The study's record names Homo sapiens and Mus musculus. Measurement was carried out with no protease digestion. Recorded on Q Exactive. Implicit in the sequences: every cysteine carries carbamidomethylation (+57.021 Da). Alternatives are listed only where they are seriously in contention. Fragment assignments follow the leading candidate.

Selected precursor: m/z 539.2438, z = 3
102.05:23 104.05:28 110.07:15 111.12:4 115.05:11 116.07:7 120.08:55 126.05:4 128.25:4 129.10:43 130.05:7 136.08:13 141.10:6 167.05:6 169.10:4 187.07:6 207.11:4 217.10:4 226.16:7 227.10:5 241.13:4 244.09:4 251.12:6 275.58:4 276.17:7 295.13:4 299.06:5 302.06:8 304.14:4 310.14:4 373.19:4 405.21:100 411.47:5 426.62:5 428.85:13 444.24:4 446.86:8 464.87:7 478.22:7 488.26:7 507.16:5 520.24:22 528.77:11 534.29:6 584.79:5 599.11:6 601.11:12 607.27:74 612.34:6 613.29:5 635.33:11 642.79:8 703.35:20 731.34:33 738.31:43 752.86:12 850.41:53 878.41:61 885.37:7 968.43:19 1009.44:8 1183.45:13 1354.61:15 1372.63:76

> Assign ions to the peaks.
- 102.05: Imm-E
- 104.05: Imm-M
- 115.05: b2
- 120.08: Imm-F
- 130.05: y1-H2O
- 136.08: Imm-Y
- 187.07: internal-GE
- 227.10: internal-EP
- 244.09: b3
- 295.13: y5-H2O²⁺
- 304.14: y5²⁺
- 405.21: y3
- 488.26: internal-PRAY
- 520.24: y4
- 607.27: y5
- 635.33: internal-PRAYF
- 703.35: a7
- 731.34: b7
- 738.31: y6
- 878.41: b8
- 885.37: y7
- 1009.44: b9
- 1354.61: y11-H2O
- 1372.63: y11

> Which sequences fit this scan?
{"GGEPRAYFMSDTRE": "very strong"}

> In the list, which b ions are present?
b2, b3, b7, b8 and b9.

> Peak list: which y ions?
y3, y4, y5, y6, y7 and y11.

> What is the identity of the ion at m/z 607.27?
m/z 607.27 corresponds to y5, i.e. the last 5 residues (SDTRE), charge 1+.

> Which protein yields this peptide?
Secretogranin-1 (CHGB, P05060, Homo sapiens), residues 423 to 436.